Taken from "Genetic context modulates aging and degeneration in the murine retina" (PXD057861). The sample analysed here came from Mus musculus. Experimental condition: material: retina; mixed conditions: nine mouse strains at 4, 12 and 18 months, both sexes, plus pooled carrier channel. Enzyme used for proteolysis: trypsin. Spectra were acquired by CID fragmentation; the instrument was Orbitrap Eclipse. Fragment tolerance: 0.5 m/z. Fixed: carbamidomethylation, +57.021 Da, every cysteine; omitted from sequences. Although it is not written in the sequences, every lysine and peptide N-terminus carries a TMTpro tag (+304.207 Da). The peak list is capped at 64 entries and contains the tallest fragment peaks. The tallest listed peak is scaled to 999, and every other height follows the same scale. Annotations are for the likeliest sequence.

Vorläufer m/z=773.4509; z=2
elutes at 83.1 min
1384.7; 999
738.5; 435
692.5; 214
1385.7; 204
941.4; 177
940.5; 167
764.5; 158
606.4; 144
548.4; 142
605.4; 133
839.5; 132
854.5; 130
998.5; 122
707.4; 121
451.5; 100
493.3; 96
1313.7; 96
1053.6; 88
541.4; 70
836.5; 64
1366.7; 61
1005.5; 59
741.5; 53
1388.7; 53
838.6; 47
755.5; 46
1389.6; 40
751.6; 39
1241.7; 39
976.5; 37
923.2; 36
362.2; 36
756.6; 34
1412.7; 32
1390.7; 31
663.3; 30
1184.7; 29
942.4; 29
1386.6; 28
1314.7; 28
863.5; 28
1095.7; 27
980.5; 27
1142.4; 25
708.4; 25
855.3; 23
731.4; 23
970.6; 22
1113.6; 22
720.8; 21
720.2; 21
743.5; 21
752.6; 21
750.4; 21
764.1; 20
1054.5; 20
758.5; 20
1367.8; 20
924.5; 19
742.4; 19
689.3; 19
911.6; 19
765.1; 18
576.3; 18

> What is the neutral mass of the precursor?
1544.887 Da, obtained as 2 × (m/z − 1.00728).

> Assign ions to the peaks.
y2 548.4, y3 605.4, y4 692.5, y5 839.5, y6 940.5, y7 1053.6, y8 1184.7, b1 362.2, b2 493.3, b3 606.4, b4 707.4, b5 854.5, b6 941.4, b7 998.5, b4-18 689.3, b5-18 836.5, b7-18 980.5, a7 970.6, precursor-18^2 764.5, b4 iso1 708.4, b6 iso1 942.4, y7 iso1 1054.5

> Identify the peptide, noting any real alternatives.
GMLTFSGPK
Confidence in the match: firm, 99%
Other contenders: n/a

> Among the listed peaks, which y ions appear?
y2, y3, y4, y5, y6, y7 and y8.

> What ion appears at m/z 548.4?
The identity of the m/z 548.4 peak is y2: the last 2 residues (PK), charge 1+.

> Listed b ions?
b1, b2, b3, b4, b5, b6 and b7.

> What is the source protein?
Alpha-crystallin A chain (Cryaa, P24622), residues 160 to 168.